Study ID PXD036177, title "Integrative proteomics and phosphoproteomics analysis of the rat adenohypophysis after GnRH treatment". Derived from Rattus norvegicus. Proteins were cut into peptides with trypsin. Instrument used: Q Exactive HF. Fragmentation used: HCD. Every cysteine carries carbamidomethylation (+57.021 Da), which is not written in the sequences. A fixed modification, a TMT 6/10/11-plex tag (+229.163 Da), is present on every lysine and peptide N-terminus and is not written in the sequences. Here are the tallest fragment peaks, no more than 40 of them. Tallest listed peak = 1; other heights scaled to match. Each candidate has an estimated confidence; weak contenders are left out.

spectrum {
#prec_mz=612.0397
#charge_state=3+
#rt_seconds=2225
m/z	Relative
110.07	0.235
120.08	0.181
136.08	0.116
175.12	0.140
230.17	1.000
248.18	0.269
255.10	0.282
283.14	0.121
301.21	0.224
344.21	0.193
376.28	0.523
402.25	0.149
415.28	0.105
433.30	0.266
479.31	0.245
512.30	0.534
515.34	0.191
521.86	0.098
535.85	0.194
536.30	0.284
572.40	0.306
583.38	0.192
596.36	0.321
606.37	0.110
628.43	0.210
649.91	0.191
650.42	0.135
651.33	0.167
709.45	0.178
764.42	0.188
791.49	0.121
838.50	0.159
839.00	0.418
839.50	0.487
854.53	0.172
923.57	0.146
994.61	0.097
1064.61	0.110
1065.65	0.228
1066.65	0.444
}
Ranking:
1. LKEQLLDCK - 99%
Formula: C73[13C]12H147N16[15N]3O22S
Calculated mass: 1833.1002 Da
Explained intensity: 31%
Backbone bonds with an ion: 6 of 8
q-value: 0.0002
Order not shown by the fragments: L1-E3
Peak identities:
tag ion 230.17
y1 376.28
b3++ 415.28
b4++ 479.31
b5++ 535.85
y2 536.30
precursor-NH3+++ 606.37
b7++ 649.91
y3 651.33
y4 764.42